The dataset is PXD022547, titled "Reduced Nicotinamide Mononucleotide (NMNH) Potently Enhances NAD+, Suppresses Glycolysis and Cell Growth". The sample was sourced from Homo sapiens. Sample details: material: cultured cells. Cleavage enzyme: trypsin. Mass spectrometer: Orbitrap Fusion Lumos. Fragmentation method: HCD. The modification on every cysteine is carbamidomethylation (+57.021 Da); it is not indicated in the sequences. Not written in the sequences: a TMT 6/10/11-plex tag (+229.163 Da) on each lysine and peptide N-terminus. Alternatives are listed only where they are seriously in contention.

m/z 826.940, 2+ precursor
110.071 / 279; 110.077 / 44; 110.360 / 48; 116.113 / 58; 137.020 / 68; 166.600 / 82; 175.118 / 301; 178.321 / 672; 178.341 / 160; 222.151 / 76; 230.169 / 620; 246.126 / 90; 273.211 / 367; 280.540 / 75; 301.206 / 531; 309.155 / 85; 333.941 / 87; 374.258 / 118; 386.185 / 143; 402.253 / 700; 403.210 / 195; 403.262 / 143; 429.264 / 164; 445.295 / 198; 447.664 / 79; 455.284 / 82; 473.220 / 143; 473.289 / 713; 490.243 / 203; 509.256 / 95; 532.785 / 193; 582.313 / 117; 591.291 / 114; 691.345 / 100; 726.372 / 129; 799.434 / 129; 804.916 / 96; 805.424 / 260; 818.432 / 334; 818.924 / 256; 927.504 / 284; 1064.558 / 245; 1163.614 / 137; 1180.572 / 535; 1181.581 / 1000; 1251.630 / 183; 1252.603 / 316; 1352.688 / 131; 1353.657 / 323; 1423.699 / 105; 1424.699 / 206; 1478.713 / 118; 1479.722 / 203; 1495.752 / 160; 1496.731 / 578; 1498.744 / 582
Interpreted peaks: 110.071 = immonium H, 175.118 = y1, 230.169 = cleaved tag, 273.211 = a1, 301.206 = b1, 374.258 = a2, 386.185 = y3-NH3, 402.253 = b2, 403.210 = y3, 445.295 = a3, 455.284 = b3-H2O, 473.220 = y4-NH3, 473.289 = b3, 490.243 = y4, 532.785 = b8(2+), 582.313 = b9(2+), 691.345 = internal PQTQHV, 726.372 = y6, 818.432 = precursor-NH3(2+), 927.504 = b7, 1064.558 = b8, 1180.572 = y10, 1251.630 = y11
Putative IDs:
1. ATAPQTQHVSPMR - 0.99
Mods: only the fixed ones | Formula: C67[13C]4H118N21[15N]O21S | Theoretical neutral mass: 1651.8667 Da | Source protein: Elongation factor 1-delta (EEF1D, P29692) | Residues: 124-136 | Observed mass: 1651.865 Da | Order taken from the database: P4-Q7, P11-M12